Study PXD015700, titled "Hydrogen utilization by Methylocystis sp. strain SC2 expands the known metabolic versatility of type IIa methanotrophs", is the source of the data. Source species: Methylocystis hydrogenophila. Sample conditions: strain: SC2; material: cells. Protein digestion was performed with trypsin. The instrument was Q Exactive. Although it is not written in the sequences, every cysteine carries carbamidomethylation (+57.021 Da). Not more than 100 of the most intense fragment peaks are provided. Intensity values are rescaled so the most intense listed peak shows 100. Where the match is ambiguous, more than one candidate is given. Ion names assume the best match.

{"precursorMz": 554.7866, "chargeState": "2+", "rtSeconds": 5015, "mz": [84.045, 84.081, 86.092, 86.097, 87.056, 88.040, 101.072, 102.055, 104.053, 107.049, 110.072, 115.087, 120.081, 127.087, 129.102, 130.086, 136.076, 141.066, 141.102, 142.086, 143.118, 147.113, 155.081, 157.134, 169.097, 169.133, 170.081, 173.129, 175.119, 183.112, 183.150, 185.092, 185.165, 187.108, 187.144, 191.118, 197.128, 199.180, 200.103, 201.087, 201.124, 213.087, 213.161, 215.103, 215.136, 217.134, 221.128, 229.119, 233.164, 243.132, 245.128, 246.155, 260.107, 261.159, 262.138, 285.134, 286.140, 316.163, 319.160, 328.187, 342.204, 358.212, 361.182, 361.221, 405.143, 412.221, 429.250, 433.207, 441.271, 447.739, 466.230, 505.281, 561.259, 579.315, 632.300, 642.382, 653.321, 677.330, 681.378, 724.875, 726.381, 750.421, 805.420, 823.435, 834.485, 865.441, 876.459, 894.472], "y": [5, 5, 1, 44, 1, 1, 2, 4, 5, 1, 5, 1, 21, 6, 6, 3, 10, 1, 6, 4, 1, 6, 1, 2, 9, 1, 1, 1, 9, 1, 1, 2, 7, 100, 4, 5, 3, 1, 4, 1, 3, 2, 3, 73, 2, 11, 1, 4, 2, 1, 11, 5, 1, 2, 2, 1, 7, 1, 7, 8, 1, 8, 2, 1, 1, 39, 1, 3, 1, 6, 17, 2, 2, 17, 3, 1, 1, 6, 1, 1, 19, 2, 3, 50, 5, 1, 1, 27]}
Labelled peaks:
147.113,y(1)+ +K
262.138,y(2)+ +D
319.160,y(3)+ +G
466.230,y(4)+ +F
579.315,y(5)+ +L
726.381,y(6)+ +F
823.435,y(7)+ +P
412.221,y(7)++
894.472,y(8)+ +A
447.739,y(8)++
215.103,b(2)+ +DV
286.140,b(3)+ +A
129.102,y(1)-H2O+
130.086,y(1)-NH3+
805.420,y(7)-H2O+
876.459,y(8)-H2O+
88.040,a(1)+
187.108,a(2)+
141.102,internal-AP-CO
169.097,internal-AP
217.134,internal-PF-CO
233.164,internal-FL-CO
245.128,internal-PF
261.159,internal-FL
316.163,internal-APF
358.212,internal-PFL
429.250,internal-APFL
433.207,internal-LFGD
505.281,internal-PFLF
677.330,internal-PFLFGD
84.081,Imm-K-NH3
86.097,Imm-L/I
120.081,Imm-F
Sequences that fit:
  DVAPFLFGDK (confidence 0.99)
PTMs: none | Molecular formula: C53H77N11O15 | Monoisotopic mass: 1107.5601 Da | Matched intensity: 77% | Bond coverage: 8 of 9 | Order not shown by the fragments: D1-V2